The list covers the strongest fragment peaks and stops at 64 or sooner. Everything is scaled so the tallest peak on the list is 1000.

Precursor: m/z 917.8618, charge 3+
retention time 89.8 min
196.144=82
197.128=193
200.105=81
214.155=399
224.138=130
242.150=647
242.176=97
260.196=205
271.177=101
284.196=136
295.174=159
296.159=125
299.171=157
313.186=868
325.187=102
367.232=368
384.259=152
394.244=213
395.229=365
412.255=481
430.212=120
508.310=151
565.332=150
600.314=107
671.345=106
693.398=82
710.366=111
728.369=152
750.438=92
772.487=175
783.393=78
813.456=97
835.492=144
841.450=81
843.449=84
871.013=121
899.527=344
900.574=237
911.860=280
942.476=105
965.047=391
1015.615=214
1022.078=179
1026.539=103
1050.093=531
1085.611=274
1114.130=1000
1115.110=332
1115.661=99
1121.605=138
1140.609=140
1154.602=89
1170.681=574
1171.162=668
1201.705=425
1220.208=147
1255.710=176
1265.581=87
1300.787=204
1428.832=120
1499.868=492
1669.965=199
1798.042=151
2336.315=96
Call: QLAVLGAGLMGAGIAQVSVDKGLQTILK, probability 99%
Modifications: none
Chemical formula: C122H215N33O36S
Calculated mass: 2750.5728 Da
Intensity explained: 74%
Bond coverage: 18 of 27
Protein: enoyl-CoA hydratase (HADHA, A0A3Q1NDR1)
Position in protein: 370-397
Taxon: Bos taurus
Order not shown by the fragments: Q1-L2, G8-L9, G13-I14, S18-V19, G22-I26, L27-K28
Fragment assignments: 260.196 is y2, 772.487 is y7, 900.574 is y8, 1015.615 is y9, 508.310 is y9++, 1201.705 is y11, 1300.787 is y12, 1428.832 is y13, 1499.868 is y14, 750.438 is y14++, 1669.965 is y16, 835.492 is y16++, 871.013 is y17++, 1798.042 is y18, 899.527 is y18++, 965.047 is y19++, 1050.093 is y21++, 1085.611 is y22++, 1114.130 is y23++, 1170.681 is y24++, 1220.208 is y25++, 1255.710 is y26++, 242.150 is b2, 313.186 is b3, 412.255 is b4, 224.138 is b2-H2O, 295.174 is b3-H2O, 296.159 is b3-NH3, 394.244 is b4-H2O, 395.229 is b4-NH3, 565.332 is b6-NH3, 693.398 is b8-NH3, 1121.605 is b13-H2O, 214.155 is a2, 384.259 is a4, 911.860 is prec-H2O+++, 284.196 is internal-LAV, 299.171 is internal-AQV

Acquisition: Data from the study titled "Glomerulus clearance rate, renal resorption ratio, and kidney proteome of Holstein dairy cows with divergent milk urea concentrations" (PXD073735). Sample source (organism): Bos taurus. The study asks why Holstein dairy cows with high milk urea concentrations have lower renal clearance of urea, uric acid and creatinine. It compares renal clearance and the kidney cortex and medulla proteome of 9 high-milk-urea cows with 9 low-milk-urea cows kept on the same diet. The enzyme used for digestion was trypsin. Spectra from Q Exactive HF.